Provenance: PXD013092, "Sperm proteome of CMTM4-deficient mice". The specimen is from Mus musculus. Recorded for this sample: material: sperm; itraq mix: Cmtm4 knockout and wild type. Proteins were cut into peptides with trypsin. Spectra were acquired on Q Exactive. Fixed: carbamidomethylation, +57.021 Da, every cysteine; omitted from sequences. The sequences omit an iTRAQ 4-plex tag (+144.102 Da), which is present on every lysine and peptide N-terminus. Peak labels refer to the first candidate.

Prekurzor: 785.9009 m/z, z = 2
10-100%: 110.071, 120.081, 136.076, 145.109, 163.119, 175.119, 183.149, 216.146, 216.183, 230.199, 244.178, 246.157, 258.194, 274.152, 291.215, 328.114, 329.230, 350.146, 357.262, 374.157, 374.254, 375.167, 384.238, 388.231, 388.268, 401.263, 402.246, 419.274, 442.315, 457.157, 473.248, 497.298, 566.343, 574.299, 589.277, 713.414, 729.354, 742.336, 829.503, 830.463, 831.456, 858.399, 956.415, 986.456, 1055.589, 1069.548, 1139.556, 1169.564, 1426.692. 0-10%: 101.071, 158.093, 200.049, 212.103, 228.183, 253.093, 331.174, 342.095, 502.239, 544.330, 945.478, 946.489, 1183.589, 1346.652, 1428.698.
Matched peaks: 101.071 [Q immonium], 120.081 [F immonium], 145.109 [intact tag], 230.199 [a1], 258.194 [b1], 291.215 [y1], 328.114 [internal PDD], 374.254 [a3], 384.238 [b3-H2O], 401.263 [y2-H2O], 402.246 [b3], 419.274 [y2], 457.157 [internal PDDE], 566.343 [y3], 713.414 [y4], 729.354 [b6], 858.399 [b7], 1169.564 [y8]
Best hit: LGSPDDEFFQK
Certainty: secure
Alternative assignments: n/a
Chemical formula: C66[13C]6H107N15[15N]2O22 | Theoretical neutral mass: 1569.7919 Da | Error: -2.9 ppm | Matched intensity: 40% | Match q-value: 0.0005 | Neutral mass: 1569.787 Da | Order not fixed by the main ion series: G2-S3, P4-D6